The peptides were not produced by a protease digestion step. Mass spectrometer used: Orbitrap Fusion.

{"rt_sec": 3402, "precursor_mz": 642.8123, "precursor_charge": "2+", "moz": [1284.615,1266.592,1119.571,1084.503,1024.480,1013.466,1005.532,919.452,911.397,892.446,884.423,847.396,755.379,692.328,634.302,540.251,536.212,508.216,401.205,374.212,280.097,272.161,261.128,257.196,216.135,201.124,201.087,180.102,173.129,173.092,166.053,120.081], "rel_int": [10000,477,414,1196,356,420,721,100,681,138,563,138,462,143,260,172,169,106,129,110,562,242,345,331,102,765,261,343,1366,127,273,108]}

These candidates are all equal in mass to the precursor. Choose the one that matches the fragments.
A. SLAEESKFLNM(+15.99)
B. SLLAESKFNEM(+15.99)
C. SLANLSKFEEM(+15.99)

Option A.

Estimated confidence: near certain, 99%
Fragment assignments: 120.081 = Imm-F | 166.053 = y1+ | 173.129 = a2+ | 201.124 = b2+ | 272.161 = b3+ | 280.097 = y2+ | 401.205 = b4+ | 540.251 = y4+ | 634.302 = parent-NH3++ | 755.379 = y6+ | 884.423 = y7+ | 892.446 = b8+ | 1005.532 = b9+ | 1013.466 = y8+ | 1084.503 = y9+ | 1119.571 = b10+ | 1284.615 = parent+